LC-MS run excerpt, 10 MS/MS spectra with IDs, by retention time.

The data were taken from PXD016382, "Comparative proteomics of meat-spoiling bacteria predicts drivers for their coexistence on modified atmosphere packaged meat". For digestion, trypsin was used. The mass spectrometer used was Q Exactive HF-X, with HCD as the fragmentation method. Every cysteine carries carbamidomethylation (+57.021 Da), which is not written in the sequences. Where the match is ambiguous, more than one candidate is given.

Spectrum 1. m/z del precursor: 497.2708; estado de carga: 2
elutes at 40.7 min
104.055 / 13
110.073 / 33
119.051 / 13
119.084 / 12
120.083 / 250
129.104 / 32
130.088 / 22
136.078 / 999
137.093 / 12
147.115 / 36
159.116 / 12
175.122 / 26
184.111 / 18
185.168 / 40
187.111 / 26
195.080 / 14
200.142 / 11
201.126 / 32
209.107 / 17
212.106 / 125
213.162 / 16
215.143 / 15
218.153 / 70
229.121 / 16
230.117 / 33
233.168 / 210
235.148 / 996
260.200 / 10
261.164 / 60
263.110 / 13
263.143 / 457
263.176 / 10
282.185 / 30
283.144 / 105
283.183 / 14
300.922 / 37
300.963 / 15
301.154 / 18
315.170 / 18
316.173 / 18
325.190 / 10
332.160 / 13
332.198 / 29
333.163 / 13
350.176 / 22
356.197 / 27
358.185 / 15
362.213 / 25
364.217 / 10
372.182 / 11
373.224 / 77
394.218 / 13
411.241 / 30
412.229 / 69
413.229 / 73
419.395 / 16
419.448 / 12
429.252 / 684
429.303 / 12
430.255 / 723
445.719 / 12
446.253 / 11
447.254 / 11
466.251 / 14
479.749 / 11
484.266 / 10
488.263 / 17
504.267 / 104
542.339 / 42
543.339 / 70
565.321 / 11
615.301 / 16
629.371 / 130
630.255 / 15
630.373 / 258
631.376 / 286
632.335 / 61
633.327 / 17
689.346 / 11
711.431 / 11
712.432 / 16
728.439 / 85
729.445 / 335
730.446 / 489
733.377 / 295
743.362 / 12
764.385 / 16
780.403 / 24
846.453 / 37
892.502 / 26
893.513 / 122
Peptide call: FLTQMPTR [highly likely, 90%]
Backbone bonds with an ion: 5 of 7
Fragment ions: immonium M at 104.055 | immonium F at 120.083 | y1 at 175.122 | a2 at 233.168 | b2 at 261.164 | y3-17 at 356.197 | y6-18^2 at 358.185 | b3 at 362.213 | y3 at 373.224 | prec-18^2 at 488.263 | y4 at 504.267 | y5-17 at 615.301 | y6 at 733.377
Probable second peptide in the scan: VYVSIPNAK, 2+, precursor 495.79. Ions: y1 at 147.115 | y2 at 218.153 | b2 at 263.143 | y3 at 332.198 | y4 at 429.252 | y5 at 542.339 | y6 at 629.371 | y7 at 728.439

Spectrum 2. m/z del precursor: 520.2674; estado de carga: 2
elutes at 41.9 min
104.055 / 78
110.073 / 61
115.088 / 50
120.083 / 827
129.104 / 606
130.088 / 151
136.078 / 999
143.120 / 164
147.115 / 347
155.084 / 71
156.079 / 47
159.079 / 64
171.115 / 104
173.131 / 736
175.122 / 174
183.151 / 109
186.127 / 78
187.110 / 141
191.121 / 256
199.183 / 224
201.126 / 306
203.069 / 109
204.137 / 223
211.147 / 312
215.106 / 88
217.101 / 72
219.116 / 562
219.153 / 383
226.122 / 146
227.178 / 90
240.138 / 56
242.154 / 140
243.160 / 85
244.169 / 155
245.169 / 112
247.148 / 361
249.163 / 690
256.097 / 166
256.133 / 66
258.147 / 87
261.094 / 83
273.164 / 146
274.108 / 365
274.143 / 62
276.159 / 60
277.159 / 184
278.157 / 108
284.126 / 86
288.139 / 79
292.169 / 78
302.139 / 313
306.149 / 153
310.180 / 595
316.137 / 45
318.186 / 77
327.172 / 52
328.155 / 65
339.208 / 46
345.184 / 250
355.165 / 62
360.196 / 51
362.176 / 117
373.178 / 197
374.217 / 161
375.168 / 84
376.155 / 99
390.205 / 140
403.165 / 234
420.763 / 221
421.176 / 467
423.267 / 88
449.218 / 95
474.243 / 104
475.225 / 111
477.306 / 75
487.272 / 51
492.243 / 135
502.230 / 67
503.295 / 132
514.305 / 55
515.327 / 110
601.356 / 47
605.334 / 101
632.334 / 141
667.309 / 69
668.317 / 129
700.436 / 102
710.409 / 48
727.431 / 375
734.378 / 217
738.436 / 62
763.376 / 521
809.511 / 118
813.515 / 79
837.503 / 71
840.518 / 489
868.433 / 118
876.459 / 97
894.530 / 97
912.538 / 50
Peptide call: YLMEINEK [almost certain, 99%]
Backbone bonds with an ion: 6 of 7
Fragment ions: immonium M at 104.055 | y1-18 at 129.104 | y1-17 at 130.088 | immonium Y at 136.078 | y1 at 147.115 | a2 at 249.163 | y2-18 at 258.147 | y2 at 276.159 | b2 at 277.159 | y3-17 at 373.178 | y3 at 390.205 | y5 at 632.334 | y6 at 763.376 | y7 at 876.459

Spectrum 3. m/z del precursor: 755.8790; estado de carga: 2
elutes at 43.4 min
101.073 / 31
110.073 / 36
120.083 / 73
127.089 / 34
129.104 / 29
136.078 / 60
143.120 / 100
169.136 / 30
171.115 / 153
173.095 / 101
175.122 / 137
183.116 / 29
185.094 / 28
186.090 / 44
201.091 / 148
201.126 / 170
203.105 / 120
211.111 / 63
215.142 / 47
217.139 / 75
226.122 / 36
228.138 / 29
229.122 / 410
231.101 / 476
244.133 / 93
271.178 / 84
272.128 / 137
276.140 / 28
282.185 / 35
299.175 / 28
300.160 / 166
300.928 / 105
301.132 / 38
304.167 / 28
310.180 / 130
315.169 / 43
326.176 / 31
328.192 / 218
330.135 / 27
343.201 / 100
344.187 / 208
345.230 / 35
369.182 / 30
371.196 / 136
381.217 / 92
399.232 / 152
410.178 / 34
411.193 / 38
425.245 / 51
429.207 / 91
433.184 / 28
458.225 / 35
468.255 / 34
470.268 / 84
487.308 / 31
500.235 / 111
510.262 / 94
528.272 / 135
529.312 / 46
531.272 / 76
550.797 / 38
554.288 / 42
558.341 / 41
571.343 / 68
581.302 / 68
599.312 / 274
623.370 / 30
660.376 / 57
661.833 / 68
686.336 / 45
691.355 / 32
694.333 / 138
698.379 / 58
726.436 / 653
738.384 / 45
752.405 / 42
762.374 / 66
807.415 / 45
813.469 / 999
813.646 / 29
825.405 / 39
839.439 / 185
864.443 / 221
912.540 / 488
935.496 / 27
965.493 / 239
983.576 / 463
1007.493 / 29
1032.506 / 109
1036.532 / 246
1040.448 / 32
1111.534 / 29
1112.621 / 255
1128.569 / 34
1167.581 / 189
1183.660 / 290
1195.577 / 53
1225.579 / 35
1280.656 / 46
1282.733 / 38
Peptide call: TEIMATGLYNQNR [almost certain, 99%]
Backbone bonds with an ion: 9 of 12
Fragment ions: immonium Q at 101.073 | immonium Y at 136.078 | y1 at 175.122 | a2 at 203.105 | b2 at 231.101 | b3-18 at 326.176 | b3 at 344.187 | y9-17^2 at 510.262 | y4 at 531.272 | b7-18 at 686.336 | y5 at 694.333 | y6 at 807.415 | y7 at 864.443 | y8 at 965.493 | y9 at 1036.532 | y10 at 1167.581 | y11 at 1280.656
Probable second peptide in the scan: EVVAEAVSPAAAAAVR, 2+, precursor 755.93. Ions: b2 at 229.122 | b3 at 328.192 | y3 at 345.230 | b4 at 399.232 | y5 at 487.308 | b5 at 528.272 | y6 at 558.341 | b6 at 599.312 | b7 at 698.379 | y8 at 726.436 | y9 at 813.469 | y10 at 912.540 | y11 at 983.576 | y12 at 1112.621 | y13 at 1183.660 | y14 at 1282.733

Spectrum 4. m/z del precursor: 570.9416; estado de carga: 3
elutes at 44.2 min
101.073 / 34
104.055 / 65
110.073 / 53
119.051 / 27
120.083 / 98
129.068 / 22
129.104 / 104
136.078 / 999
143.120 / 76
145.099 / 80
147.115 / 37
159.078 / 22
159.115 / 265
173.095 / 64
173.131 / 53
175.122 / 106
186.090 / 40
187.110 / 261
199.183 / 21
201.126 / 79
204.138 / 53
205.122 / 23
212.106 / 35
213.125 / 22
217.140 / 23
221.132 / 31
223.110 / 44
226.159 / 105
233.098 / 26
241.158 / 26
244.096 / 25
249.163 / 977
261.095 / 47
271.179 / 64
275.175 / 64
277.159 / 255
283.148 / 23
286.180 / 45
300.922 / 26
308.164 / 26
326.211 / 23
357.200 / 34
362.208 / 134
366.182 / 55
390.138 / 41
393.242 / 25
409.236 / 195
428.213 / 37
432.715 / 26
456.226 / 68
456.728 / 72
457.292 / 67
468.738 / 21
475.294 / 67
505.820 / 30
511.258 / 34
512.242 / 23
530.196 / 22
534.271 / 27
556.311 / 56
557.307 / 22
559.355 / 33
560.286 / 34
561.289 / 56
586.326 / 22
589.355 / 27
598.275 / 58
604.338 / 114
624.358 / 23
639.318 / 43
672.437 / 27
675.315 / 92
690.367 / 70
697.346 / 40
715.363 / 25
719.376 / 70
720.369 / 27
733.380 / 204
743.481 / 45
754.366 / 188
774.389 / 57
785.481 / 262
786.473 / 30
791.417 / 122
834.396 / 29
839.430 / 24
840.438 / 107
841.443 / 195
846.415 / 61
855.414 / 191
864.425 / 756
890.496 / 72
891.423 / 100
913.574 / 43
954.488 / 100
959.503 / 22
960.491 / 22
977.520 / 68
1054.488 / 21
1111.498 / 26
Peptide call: QTIADAGYGDYFPHR [almost certain, 99%]
Backbone bonds with an ion: 7 of 14
Fragment ions: a1 at 101.073 | immonium H at 110.073 | immonium F at 120.083 | immonium Y at 136.078 | y1 at 175.122 | y3^2 at 205.122 | b2-18 at 212.106 | internal DAG at 244.096 | internal TIA at 286.180 | y3 at 409.236 | b5-18 at 511.258 | b5-17 at 512.242 | y4 at 556.311 | b7-18 at 639.318 | y5 at 719.376 | y6 at 834.396 | y7 at 891.423 | y8 at 1054.488
Probable second peptide in the scan: YIMEELSAGK, 2+, precursor 570.79. Ions: y1 at 147.115 | y2 at 204.138 | y3 at 275.175 | b2 at 277.159 | y4 at 362.208 | y5 at 475.294 | y6 at 604.338 | y7 at 733.380 | y8 at 864.425

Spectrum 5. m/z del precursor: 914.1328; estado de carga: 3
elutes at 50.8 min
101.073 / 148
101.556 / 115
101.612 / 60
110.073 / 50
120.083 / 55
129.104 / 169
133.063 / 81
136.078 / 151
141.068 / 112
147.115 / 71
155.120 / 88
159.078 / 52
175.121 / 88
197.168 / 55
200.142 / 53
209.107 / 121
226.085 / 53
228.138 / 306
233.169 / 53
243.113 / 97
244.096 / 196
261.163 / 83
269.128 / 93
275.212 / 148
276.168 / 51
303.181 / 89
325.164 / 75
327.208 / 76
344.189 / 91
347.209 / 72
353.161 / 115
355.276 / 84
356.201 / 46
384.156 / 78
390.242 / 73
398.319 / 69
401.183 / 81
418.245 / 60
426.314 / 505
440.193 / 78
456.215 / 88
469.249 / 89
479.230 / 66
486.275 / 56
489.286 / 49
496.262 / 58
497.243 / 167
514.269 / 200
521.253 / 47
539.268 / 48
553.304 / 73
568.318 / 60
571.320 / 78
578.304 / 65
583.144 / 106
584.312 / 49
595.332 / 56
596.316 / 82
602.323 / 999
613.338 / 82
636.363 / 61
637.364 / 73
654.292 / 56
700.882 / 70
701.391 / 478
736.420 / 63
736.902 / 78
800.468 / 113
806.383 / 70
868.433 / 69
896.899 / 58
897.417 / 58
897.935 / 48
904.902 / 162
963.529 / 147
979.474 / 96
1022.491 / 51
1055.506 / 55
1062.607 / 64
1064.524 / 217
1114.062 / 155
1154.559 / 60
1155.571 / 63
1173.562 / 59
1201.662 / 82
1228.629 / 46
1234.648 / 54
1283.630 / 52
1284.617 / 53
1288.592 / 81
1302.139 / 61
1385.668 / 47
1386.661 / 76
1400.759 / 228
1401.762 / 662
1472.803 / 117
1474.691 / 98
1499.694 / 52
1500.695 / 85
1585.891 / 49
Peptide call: GTQNLVGLYTEDTNGDVYVVPDDKK [almost certain, 99%]
Backbone bonds with an ion: 15 of 24
Fragment ions: immonium Q at 101.073 | y1-18 at 129.104 | immonium Y at 136.078 | b2-18 at 141.068 | y1 at 147.115 | b2 at 159.078 | b3-18 at 269.128 | y2 at 275.212 | internal NLV at 327.208 | internal QNL at 356.201 | b4-17 at 384.156 | y3 at 390.242 | b4 at 401.183 | internal PDDK at 456.215 | a5 at 486.275 | b5-18 at 496.262 | b5-17 at 497.243 | b5 at 514.269 | y5-18 at 584.312 | b6-18 at 595.332 | b6-17 at 596.316 | y5 at 602.323 | b6 at 613.338 | y6 at 701.391 | y7 at 800.468 | y16^2 at 897.935 | y8 at 963.529 | y17^2 at 979.474 | y9 at 1062.607 | y19^2 at 1064.524 | y20^2 at 1114.062 | y11 at 1234.648

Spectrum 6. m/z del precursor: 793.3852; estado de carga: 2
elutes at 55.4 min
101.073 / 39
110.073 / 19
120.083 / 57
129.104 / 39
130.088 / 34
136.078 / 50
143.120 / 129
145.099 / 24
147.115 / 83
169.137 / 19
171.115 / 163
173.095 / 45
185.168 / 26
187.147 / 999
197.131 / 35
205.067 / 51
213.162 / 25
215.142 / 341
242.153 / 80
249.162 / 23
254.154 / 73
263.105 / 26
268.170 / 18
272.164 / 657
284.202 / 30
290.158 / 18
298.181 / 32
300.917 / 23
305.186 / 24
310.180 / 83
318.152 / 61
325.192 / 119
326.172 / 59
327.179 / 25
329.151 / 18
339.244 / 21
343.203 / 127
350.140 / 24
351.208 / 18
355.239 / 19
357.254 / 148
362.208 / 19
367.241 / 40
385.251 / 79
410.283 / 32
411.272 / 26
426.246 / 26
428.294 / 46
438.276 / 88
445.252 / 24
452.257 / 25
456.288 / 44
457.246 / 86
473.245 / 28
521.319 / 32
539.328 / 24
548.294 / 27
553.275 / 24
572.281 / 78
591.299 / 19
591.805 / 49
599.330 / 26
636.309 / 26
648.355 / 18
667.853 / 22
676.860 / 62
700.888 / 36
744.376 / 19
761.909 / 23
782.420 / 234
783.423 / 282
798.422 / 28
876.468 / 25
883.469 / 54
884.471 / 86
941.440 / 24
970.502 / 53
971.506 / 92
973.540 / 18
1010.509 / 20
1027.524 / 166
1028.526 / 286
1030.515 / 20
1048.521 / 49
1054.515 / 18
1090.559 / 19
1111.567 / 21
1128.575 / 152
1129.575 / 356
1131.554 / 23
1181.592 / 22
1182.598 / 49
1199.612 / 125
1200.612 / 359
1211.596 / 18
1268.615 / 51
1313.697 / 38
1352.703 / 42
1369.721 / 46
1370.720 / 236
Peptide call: M[Oxidation]GLGYSYAQFFTGK [highly likely, 90%]
Backbone bonds with an ion: 9 of 13
Fragment ions: immonium Q at 101.073 | immonium F at 120.083 | y1-18 at 129.104 | y1-17 at 130.088 | immonium Y at 136.078 | y1 at 147.115 | b2 at 205.067 | b3-64 at 254.154 | a3 at 290.158 | y3 at 305.186 | b3 at 318.152 | y4 at 452.257 | y5 at 599.330 | y7 at 798.422 | y9-18 at 1030.515 | y9 at 1048.521 | y10 at 1211.596 | y11 at 1268.615
Probable second peptide in the scan: TIGLATGSTPLDFYK, 2+, precursor 792.43. Ions: b2 at 215.142 | b3 at 272.164 | y2 at 310.180 | b4 at 385.251 | b5 at 456.288 | y4 at 572.281 | y6 at 782.420 | y7 at 883.469 | y8 at 970.502 | y9 at 1027.524 | y10 at 1128.575 | y11 at 1199.612 | y13 at 1369.721

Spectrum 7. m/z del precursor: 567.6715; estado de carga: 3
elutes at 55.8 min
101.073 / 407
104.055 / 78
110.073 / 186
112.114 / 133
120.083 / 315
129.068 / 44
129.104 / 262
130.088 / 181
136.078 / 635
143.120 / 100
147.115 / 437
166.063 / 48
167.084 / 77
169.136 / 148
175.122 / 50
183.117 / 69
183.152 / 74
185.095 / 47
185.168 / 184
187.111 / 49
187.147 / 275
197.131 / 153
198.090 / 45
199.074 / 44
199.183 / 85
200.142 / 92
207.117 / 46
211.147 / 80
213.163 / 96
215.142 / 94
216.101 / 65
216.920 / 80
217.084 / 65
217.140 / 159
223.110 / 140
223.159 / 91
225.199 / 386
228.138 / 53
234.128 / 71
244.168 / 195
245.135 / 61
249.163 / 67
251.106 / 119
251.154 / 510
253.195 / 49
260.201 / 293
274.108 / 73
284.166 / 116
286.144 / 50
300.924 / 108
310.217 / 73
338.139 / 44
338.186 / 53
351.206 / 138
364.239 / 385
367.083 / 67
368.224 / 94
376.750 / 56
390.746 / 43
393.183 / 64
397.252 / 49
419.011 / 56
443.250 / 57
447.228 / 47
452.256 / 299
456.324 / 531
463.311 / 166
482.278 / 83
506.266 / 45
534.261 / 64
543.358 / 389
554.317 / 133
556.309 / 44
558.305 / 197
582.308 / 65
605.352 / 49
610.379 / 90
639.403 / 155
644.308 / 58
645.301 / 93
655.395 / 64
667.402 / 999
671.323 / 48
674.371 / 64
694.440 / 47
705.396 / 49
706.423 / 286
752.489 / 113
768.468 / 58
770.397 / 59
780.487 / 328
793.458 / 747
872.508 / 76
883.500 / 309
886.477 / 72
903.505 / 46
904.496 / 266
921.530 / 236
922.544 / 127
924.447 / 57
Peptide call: LHLVFGIQSYSPVIK [almost certain, 99%]
Backbone bonds with an ion: 12 of 14
Fragment ions: immonium Q at 101.073 | immonium H at 110.073 | immonium F at 120.083 | y1-18 at 129.104 | y1-17 at 130.088 | immonium Y at 136.078 | y1 at 147.115 | internal SP-18 at 167.084 | internal PV-28 at 169.136 | internal SP at 185.095 | internal LV-28 at 185.168 | internal PV at 197.131 | internal QS-18 at 198.090 | internal LV at 213.163 | internal QS at 216.101 | internal SY-28 at 223.110 | a2 at 223.159 | internal SY at 251.106 | b2 at 251.154 | y2 at 260.201 | internal SPV at 284.166 | internal PVI at 310.217 | internal SYS at 338.139 | b3 at 364.239 | b7^2 at 390.746 | internal SPVI at 397.252 | internal YSPV at 447.228 | y8-18^2 at 452.256 | y4 at 456.324 | b4 at 463.311 | y5 at 543.358 | b5 at 610.379 | a6 at 639.403 | b6 at 667.402 | y6 at 706.423 | a7 at 752.489 | b7 at 780.487 | y7 at 793.458 | y8-18 at 903.505 | y8-17 at 904.496

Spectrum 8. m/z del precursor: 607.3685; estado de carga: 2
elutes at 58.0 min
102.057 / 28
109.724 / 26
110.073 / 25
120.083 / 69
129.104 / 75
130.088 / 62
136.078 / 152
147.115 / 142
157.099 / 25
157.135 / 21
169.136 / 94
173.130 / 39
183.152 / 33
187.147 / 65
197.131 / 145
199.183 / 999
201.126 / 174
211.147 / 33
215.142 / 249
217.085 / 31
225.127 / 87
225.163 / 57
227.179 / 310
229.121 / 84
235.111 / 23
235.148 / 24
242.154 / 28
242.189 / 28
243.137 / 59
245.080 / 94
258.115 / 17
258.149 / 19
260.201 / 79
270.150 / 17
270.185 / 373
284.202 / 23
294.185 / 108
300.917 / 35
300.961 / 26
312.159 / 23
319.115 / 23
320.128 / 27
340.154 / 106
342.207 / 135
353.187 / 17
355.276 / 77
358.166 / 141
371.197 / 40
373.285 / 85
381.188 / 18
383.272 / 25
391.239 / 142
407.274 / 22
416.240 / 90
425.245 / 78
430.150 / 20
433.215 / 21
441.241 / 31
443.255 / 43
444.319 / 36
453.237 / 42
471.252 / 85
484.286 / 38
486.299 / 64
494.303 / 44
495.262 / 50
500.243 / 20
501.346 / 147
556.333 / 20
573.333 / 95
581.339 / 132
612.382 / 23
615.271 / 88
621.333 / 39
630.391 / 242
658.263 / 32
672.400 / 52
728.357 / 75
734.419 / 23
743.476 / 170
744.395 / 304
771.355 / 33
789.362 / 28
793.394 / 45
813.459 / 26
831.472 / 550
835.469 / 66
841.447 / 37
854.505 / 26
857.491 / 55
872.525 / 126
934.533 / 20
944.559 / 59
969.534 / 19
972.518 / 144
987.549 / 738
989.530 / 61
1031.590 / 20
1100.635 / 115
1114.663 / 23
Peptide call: LLDEIEGALLK [highly likely, 90%]
Backbone bonds with an ion: 9 of 10
Fragment ions: immonium E at 102.057 | y1-18 at 129.104 | y1-17 at 130.088 | y1 at 147.115 | a2 at 199.183 | b2 at 227.179 | internal GAL at 242.154 | y2-18 at 242.189 | y2 at 260.201 | b3 at 342.207 | y3-18 at 355.276 | internal IEGA at 371.197 | y3 at 373.285 | a4 at 443.255 | b4-18 at 453.237 | b4 at 471.252 | y5 at 501.346 | y6-18 at 612.382 | y6 at 630.391 | y7 at 743.476 | b8 at 841.447 | y8-18 at 854.505 | y8 at 872.525 | y9-18 at 969.534 | y9 at 987.549 | y10 at 1100.635
Probable second peptide in the scan: ELDIYSSIFK, 2+, precursor 607.83. Ions: b2 at 243.137 | y2 at 294.185 | b3 at 358.166 | y3 at 407.274 | y4 at 494.303 | y5 at 581.339 | y7 at 857.491 | y8 at 972.518

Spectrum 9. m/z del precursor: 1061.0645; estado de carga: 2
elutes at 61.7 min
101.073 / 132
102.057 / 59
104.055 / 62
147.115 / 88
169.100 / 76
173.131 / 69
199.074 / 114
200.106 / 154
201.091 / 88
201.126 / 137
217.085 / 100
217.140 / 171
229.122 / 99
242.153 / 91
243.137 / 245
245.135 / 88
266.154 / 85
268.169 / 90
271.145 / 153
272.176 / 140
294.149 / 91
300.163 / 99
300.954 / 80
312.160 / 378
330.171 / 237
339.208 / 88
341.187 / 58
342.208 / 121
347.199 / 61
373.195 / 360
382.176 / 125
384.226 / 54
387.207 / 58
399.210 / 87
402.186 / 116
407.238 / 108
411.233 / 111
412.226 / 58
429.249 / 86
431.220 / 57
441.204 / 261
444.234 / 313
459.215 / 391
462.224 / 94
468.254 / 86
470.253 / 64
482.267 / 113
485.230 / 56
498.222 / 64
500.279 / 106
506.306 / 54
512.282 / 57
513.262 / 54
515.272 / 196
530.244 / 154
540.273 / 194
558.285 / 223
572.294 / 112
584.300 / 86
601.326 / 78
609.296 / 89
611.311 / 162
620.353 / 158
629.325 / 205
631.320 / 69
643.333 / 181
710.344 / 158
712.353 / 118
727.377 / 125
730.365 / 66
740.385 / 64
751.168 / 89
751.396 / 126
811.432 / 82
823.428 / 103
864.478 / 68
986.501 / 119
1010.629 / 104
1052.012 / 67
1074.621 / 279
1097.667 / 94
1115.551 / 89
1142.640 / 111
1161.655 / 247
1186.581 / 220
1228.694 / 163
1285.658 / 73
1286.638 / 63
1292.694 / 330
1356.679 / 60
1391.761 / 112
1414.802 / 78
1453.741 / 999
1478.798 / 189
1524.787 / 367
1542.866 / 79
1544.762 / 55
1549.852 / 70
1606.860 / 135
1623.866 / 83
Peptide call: MIQAAGASVMSPLLMNVM[Oxidation]LK [almost certain, 99%]
Backbone bonds with an ion: 16 of 19
Fragment ions: immonium Q at 101.073 | immonium M at 104.055 | y1 at 147.115 | internal AAG at 200.106 | a2 at 217.140 | b2 at 245.135 | internal QAA at 271.145 | b3 at 373.195 | internal IQAA at 384.226 | y3 at 407.238 | b4 at 444.234 | y4 at 506.306 | b5 at 515.272 | b6 at 572.294 | y5 at 620.353 | b7 at 643.333 | b8-18 at 712.353 | b8 at 730.365 | y6 at 751.396 | b9-18 at 811.432 | y7 at 864.478 | y9 at 1074.621 | y10 at 1161.655 | y11-64 at 1228.694 | y11 at 1292.694 | y12 at 1391.761 | y13-64 at 1414.802 | y13 at 1478.798 | y15-64 at 1542.866 | y15 at 1606.860

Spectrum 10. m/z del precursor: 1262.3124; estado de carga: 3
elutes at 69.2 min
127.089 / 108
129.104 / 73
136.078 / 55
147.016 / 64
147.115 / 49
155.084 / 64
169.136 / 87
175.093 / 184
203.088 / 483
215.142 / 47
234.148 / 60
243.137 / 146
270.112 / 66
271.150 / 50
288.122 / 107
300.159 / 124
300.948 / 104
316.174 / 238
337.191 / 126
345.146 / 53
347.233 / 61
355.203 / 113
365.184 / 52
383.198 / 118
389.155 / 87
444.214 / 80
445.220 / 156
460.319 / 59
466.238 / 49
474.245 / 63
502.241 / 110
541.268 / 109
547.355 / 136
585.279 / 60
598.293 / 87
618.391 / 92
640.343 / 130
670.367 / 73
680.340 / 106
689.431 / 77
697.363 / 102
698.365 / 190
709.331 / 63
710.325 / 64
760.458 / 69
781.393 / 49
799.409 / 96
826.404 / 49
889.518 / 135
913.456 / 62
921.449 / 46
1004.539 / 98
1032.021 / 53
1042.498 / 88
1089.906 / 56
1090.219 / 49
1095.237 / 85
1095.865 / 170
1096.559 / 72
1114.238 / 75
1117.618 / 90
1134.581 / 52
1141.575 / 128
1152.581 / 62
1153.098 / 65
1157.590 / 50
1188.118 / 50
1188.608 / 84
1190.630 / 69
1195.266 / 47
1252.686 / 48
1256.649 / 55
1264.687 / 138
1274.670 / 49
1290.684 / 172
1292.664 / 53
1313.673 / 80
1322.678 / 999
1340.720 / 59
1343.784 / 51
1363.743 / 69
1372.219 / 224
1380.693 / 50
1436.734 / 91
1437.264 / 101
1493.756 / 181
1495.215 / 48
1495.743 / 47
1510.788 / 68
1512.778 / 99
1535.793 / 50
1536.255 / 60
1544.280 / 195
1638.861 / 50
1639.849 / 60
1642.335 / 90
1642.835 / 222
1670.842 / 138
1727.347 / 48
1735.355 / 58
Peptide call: AMIEGPVTNEVPATALQSHDNVM[Oxidation]VFLDEAAASLLSK [almost certain, 99%]
Backbone bonds with an ion: 26 of 35
Fragment ions: internal GP-28 at 127.089 | y1-18 at 129.104 | y1 at 147.115 | internal GP at 155.084 | a2 at 175.093 | b2 at 203.088 | internal IE-28 at 215.142 | y2 at 234.148 | internal IE at 243.137 | internal IEG at 300.159 | b3 at 316.174 | internal TNE at 345.146 | y3 at 347.233 | internal GPVT at 355.203 | internal EGPV at 383.198 | internal VTNE at 444.214 | b4 at 445.220 | y4 at 460.319 | a5 at 474.245 | b5 at 502.241 | internal PVTNE at 541.268 | y5 at 547.355 | y6 at 618.391 | a7 at 670.367 | b7-18 at 680.340 | y7 at 689.431 | b7 at 698.365 | y8 at 760.458 | b8-18 at 781.393 | b8 at 799.409 | y9 at 889.518 | b9 at 913.456 | y10 at 1004.539 | y19^2 at 1032.021 | b10 at 1042.498 | y11 at 1117.618 | b11 at 1141.575 | y21^2 at 1152.581 | y22^2 at 1188.118 | prec-17^3 at 1256.649 | y12 at 1264.687 | y25-64^2 at 1290.684 | y25-18^2 at 1313.673 | y25^2 at 1322.678 | y13 at 1363.743 | y26^2 at 1372.219 | y27^2 at 1436.734 | y28^2 at 1493.756 | y14 at 1510.788 | y29-17^2 at 1535.793 | y29^2 at 1544.280 | y32-64^2 at 1638.861 | y31^2 at 1642.335 | y31^2 13C at 1642.835 | y32^2 at 1670.842 | y33^2 at 1735.355